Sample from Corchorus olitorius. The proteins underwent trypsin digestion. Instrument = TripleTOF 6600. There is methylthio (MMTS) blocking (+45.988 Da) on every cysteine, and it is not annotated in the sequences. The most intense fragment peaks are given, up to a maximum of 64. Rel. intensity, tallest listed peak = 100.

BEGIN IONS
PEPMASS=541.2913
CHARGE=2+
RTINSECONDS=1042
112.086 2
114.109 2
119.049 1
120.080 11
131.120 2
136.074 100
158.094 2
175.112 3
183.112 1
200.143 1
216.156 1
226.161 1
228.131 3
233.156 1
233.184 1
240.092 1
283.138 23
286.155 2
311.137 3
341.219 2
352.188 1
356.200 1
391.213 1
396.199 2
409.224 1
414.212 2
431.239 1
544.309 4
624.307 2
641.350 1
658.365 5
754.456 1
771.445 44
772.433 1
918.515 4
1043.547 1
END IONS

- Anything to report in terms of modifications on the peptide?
  No.

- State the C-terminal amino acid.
  Arginine, R.

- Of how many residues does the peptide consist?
  It contains 8 residues.

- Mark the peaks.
  112.086 is imm R-17; 120.080 is imm F; 136.074 is imm Y; 158.094 is y1-17; 175.112 is y1; 200.143 is int(LN-28); 228.131 is int(LN); 283.138 is a2; 286.155 is y2-17; 311.137 is b2; 341.219 is int(LNL); 414.212 is y3-17; 431.239 is y3; 544.309 is y4; 641.350 is y5-17; 658.365 is y5; 771.445 is y6; 918.515 is y7

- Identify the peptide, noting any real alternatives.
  {"YFLNLQQR": "99%"}

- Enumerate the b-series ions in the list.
  b2.

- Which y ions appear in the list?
  y1, y3, y4, y5, y6 and y7.

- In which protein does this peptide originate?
  Peroxidase (COLO4_10440, A0A1R3K8L4), residues 251 to 258 (other genes whose proteins hold it: 2).

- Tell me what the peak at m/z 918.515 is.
  m/z 918.515, ion y7, the last 7 residues (FLNLQQR), charge 1+.